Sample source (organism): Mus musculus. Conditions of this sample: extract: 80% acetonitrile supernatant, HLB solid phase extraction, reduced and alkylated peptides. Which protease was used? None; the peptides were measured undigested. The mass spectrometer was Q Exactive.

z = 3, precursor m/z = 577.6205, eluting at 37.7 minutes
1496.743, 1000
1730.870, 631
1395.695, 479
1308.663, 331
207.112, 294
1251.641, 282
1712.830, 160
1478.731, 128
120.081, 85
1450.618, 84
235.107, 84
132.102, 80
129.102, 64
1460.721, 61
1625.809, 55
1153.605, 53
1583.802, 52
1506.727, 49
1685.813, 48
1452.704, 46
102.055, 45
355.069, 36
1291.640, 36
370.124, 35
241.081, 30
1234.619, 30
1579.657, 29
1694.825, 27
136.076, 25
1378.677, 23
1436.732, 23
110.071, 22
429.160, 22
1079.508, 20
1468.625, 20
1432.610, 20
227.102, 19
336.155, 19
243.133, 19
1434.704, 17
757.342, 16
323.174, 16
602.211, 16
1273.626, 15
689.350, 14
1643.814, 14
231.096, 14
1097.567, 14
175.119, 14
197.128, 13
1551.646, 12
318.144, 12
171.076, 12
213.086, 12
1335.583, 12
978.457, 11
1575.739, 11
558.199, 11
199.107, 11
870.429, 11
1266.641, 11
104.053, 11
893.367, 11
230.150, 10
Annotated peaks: 175.119 -> y1, 757.342 -> y7, 870.429 -> y8, 1097.567 -> y10, 1251.641 -> y12, 1308.663 -> y13, 1395.695 -> y14, 1496.743 -> y15, 1643.814 -> y16, 235.107 -> b2, 336.155 -> b3, 1234.619 -> y12-NH3, 1291.640 -> y13-NH3, 1378.677 -> y14-NH3, 689.350 -> y14-H2O²⁺, 1478.731 -> y15-H2O, 1625.809 -> y16-H2O, 318.144 -> b3-H2O, 207.112 -> a2, 120.081 -> imm F
Best match: SFTSGPGARISSSSFSR
Posterior probability: 99%
Elemental formula: C73H115N23O26
Monoisotopic mass: 1729.8384 Da
Matched intensity: 60%
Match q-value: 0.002
Source protein: Keratin, type II cytoskeletal 8 (Krt8, P11679)
Location: 24-40
Stretches of unproven order: P6-G7, A8-R9, S11-S16